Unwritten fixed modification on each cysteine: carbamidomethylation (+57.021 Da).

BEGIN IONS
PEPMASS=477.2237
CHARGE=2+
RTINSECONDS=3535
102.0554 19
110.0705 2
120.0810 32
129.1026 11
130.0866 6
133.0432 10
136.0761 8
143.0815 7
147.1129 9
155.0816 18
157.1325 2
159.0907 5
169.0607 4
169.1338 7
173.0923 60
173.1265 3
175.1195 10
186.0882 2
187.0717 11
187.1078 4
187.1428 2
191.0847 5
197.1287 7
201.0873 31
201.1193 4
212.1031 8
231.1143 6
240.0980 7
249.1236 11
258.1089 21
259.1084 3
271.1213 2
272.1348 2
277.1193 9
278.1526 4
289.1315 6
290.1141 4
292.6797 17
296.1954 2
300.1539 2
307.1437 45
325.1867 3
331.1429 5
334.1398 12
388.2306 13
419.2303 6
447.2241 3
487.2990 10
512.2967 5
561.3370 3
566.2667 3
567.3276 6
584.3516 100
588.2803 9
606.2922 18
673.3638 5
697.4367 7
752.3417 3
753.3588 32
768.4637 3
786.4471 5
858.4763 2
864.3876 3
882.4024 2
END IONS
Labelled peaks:
ion	m/z
y1	147.1129
y2	307.1437
y5	606.2922
y6	753.3588
y7	882.4024
b2	201.0873
y1-H2O	129.1026
y1-NH3	130.0866
y2-H2O	289.1315
y2-NH3	290.1141
y5-H2O	588.2803
y7-H2O	864.3876
a2	173.0923
EGL internal	300.1539
GLC internal	331.1429
FEG internal	334.1398
FEGL internal	447.2241
immonium E	102.0554
immonium F	120.0810
immonium C(cam)	133.0432
Assignment: AEFEGLCK (98%)
Chemical formula: C41H64N10O14S
Calculated monoisotopic mass: 952.4324 Da
Measured neutral mass: 952.433 Da

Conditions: Sample from Dreissena rostriformis bugensis. Sample conditions: material: digestive gland. Proteins were subjected to digestion with trypsin. Instrument of acquisition: Q Exactive HF-X.